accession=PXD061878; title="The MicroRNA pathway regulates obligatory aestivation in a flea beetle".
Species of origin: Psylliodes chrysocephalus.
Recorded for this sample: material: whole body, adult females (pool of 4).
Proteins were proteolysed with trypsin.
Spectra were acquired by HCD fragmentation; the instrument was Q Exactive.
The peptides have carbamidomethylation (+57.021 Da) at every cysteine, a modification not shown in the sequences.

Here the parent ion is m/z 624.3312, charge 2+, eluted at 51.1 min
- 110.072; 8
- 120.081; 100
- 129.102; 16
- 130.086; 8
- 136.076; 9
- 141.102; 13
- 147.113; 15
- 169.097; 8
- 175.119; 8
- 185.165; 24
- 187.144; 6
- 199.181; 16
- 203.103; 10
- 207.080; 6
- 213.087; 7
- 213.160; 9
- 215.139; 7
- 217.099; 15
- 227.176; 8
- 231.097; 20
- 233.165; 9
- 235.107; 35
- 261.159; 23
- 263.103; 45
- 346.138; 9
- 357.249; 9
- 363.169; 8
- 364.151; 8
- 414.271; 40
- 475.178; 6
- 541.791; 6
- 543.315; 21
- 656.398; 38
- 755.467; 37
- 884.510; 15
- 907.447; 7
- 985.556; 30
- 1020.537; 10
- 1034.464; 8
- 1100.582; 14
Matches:
1. FDTEVLEGPLK [secure]
Error: +2.7 ppm
Explained intensity: 75%
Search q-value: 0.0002
Protein's organism: Psylliodes chrysocephalus
Measured neutral mass: 1246.648 Da
Peak annotations: 120.081 (F immonium); 129.102 (y1-H2O); 130.086 (y1-NH3); 147.113 (y1); 185.165 (int VL-CO); 203.103 (int TE-CO); 213.087 (int TE-H2O); 213.160 (int VL); 231.097 (int TE); 235.107 (a2); 263.103 (b2); 346.138 (b3-H2O); 357.249 (y3); 364.151 (b3); 414.271 (y4); 475.178 (b4-H2O); 541.791 (y10-H2O^2); 543.315 (y5); 656.398 (y6); 755.467 (y7); 884.510 (y8); 985.556 (y9); 1100.582 (y10)